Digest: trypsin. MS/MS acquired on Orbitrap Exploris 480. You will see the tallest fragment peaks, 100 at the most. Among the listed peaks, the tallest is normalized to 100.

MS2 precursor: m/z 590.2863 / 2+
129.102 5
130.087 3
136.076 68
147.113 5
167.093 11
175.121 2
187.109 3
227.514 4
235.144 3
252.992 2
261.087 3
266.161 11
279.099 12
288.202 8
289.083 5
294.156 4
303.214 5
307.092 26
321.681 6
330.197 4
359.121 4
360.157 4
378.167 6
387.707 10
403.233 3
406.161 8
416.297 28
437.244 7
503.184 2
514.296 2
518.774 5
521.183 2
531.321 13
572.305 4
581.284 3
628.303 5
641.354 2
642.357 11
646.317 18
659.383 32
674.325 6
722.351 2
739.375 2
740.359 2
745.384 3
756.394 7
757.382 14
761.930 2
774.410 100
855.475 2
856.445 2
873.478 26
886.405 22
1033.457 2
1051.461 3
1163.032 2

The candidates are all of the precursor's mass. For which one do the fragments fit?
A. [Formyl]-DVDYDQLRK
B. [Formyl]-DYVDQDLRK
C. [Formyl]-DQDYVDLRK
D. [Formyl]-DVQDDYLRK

Choice B, [Formyl]-DYVDQDLRK.

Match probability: 85%
Identified fragments:
  129.102 y(1)-H2O
  130.087 y(1)-NH3
  136.076 imm(Y)
  147.113 y(1)
  279.099 a(2)
  289.083 b(2)-H2O
  303.214 y(2)
  307.092 b(2)
  321.681 y(5)-NH3^2
  330.197 y(5)^2
  359.121 internal DQD
  378.167 a(3)
  387.707 y(6)^2
  406.161 b(3)
  416.297 y(3)
  437.244 y(7)^2
  514.296 y(4)-NH3
  518.774 y(8)^2
  521.183 b(4)
  531.321 y(4)
  581.284 precursor-H2O^2
  642.357 y(5)-NH3
  659.383 y(5)
  756.394 y(6)-H2O
  757.382 y(6)-NH3
  774.410 y(6)
  855.475 y(7)-H2O
  856.445 y(7)-NH3
  873.478 y(7)
  1033.457 b(8)